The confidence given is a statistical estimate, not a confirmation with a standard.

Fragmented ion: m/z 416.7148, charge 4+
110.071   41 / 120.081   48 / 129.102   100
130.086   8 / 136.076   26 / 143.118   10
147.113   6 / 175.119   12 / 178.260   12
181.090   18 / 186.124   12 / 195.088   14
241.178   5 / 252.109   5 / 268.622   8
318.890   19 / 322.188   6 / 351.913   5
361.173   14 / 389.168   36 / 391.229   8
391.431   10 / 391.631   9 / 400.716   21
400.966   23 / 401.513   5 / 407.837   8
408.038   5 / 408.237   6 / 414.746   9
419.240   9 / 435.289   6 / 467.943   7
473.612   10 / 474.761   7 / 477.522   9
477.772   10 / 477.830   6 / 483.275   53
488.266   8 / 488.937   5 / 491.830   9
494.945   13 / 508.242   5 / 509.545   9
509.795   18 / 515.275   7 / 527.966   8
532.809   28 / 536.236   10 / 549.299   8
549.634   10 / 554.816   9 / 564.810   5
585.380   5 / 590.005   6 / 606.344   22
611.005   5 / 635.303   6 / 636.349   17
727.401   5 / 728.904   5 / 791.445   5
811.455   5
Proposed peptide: HGGHFVHM[Oxidation]RGLPFR
Match confidence: confident
Monoisotopic mass: 1662.8314 Da
Cleavages seen: 8 of 13
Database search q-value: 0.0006
From protein: Heterogeneous nuclear ribonucleoprotein H3 (HNRNPH3, P31942)
Protein's organism: Homo sapiens
Residues whose order the peaks leave open: H1-G2, H7-L11
Peak identities: 175.119: y1, 322.188: y2, 419.240: y3, 515.275: y8²⁺, 564.810: y9²⁺, 195.088: b2, 252.109: b3, 389.168: b4, 536.236: b5, 268.622: b5²⁺, 635.303: b6, 483.275: y8-CH4SO²⁺, 532.809: y9-CH4SO²⁺, 361.173: a4, 508.242: a5, 400.716: prec-CH4SO⁴⁺, 110.071: imm. H, 120.081: imm. F, 400.966: prec-CH4SO⁴⁺ 13C

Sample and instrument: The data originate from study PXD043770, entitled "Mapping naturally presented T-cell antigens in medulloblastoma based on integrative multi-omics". The sample material stems from Homo sapiens. Sample conditions: material: brain tumor tissue; clinical group: medulloblastoma; extract: HLA class II immunoprecipitation (Tü39 and L243). These are peptides measured without any protease digest. Setup: Orbitrap Fusion Lumos, HCD.